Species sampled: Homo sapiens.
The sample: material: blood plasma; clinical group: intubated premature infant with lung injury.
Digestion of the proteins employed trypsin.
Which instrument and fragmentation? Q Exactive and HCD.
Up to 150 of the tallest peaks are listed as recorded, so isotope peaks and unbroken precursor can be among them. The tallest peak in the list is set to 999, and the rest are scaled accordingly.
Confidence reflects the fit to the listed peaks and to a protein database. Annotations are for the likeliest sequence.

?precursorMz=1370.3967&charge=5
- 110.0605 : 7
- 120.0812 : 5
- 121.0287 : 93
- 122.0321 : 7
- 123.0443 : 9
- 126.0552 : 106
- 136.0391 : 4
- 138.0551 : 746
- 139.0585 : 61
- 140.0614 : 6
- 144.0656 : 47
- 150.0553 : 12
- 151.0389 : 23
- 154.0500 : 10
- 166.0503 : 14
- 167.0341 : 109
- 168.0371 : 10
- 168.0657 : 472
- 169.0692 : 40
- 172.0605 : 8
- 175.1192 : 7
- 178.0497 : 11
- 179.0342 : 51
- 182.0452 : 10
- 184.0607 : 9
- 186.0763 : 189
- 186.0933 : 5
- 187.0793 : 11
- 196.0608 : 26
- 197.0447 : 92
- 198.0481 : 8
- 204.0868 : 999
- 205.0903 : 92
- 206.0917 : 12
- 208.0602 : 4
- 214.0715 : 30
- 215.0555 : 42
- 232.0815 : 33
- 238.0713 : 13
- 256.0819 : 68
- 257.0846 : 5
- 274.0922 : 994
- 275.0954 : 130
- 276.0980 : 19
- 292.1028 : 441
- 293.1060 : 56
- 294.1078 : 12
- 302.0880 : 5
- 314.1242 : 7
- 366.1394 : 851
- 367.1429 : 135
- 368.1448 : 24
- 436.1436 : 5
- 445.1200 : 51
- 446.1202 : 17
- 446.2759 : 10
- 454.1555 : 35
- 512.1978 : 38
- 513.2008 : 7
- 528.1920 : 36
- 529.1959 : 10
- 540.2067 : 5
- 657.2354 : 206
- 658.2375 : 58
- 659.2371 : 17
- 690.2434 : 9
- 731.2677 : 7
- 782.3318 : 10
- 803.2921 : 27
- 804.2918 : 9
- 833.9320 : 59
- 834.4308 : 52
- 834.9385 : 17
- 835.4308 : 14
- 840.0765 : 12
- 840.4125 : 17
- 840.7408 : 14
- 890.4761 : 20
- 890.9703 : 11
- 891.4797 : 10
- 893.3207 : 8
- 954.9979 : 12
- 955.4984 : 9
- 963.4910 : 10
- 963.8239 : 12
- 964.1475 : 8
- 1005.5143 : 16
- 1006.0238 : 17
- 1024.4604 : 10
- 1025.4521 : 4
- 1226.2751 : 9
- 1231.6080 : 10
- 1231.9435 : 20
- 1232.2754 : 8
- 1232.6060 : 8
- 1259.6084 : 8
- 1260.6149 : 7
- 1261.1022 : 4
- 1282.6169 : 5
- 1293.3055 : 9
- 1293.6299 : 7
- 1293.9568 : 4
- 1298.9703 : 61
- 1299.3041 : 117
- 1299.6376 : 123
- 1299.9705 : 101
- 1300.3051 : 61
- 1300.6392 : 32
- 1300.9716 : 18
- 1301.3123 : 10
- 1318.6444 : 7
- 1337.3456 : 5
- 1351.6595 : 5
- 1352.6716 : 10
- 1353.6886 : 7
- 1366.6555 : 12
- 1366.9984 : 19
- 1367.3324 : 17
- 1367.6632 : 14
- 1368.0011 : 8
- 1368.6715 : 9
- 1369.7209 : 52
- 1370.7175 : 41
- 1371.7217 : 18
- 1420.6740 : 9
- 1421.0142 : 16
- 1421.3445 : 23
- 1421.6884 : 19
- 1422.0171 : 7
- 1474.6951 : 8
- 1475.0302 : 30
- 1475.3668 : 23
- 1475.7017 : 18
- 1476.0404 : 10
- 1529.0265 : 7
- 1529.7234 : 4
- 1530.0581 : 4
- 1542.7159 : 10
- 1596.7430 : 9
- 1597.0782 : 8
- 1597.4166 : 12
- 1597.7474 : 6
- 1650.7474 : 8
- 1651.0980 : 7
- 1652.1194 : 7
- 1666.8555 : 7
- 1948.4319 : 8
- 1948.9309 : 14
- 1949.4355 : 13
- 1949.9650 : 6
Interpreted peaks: none made
Sequence: no reliable match